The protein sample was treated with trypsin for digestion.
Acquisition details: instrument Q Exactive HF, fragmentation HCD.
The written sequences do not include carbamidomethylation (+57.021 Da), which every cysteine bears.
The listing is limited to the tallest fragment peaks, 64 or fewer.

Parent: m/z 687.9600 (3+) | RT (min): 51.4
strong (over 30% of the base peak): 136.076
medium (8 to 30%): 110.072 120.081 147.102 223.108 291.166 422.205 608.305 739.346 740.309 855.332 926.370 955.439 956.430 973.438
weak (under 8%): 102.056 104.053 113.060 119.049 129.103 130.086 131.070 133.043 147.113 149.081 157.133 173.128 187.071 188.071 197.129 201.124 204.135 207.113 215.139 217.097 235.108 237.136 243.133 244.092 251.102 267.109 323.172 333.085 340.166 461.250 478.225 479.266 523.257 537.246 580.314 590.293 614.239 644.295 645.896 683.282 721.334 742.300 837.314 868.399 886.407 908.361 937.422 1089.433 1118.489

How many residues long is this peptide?
Residues: 18.

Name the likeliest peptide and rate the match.
- EIVHEMFSYADGCTMSGK, 0.99

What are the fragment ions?
102.056	a1
104.053	imm. M
110.072	imm. H
120.081	imm. F
129.103	y1-H2O
130.086	y1-NH3
133.043	imm. C(cam)
136.076	imm. Y
147.113	y1
187.071	internal AD
204.135	y2
207.113	internal FS-CO
215.139	a2
217.097	internal FS-H2O
223.108	internal SY-CO
235.108	internal FS
237.136	internal VH
243.133	b2
244.092	internal ADG
251.102	internal SY
267.109	internal HE
291.166	y3
333.085	internal DGC
422.205	y4
461.250	b4-H2O
478.225	b8-H2O++
479.266	b4
523.257	y5
590.293	b5-H2O
608.305	b5
683.282	y6
721.334	b6-H2O
739.346	b6
740.309	y7
837.314	y8-H2O
855.332	y8
868.399	b7-H2O
886.407	b7
908.361	y9-H2O
926.370	y9
955.439	b8-H2O
973.438	b8
1089.433	y10
1118.489	b9-H2O

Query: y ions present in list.
y1, y2, y3, y4, y5, y6, y7, y8, y9 and y10.

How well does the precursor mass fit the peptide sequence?
Theory gives m/z 687.9620; the error is then -2.9 ppm.